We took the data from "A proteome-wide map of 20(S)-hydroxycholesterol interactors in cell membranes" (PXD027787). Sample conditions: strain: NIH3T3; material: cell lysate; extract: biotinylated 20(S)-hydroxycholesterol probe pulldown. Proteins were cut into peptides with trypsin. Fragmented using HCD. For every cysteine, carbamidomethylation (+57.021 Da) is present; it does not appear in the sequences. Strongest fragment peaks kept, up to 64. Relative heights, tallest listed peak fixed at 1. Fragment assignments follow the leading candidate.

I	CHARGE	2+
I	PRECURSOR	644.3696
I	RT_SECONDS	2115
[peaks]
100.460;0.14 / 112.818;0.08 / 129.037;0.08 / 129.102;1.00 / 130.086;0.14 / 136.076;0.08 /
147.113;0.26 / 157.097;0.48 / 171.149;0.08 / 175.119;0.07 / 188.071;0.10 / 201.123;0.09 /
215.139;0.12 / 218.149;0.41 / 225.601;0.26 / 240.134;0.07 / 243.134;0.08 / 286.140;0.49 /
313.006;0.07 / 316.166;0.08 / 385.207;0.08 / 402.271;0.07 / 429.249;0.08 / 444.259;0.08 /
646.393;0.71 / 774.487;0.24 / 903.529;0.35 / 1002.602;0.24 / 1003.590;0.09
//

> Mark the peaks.
a1 at 129.10; y1-NH3 at 130.09; y1 at 147.11; b1 at 157.10; y2-NH3 at 201.12; y2 at 218.15; b2 at 286.14; internal-PFA at 316.17; b3 at 385.21; y4 at 402.27; internal-PFAI at 429.25; internal-KPFA at 444.26; y6 at 646.39; y7 at 774.49; y8 at 903.53; y9 at 1002.60

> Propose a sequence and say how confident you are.
[Carbamyl]-IEVEKPFAIAK [90%]

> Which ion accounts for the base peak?
It is a1 at m/z 129.102: the first residue (I), charge 1+, minus CO.

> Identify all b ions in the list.
b1, b2 and b3.

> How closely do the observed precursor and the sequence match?
Error +0.9 ppm vs. calculated m/z 644.3690.

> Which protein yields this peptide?
Peptidyl-prolyl cis-trans isomerase B (Ppib, P24369), residues 205 to 215.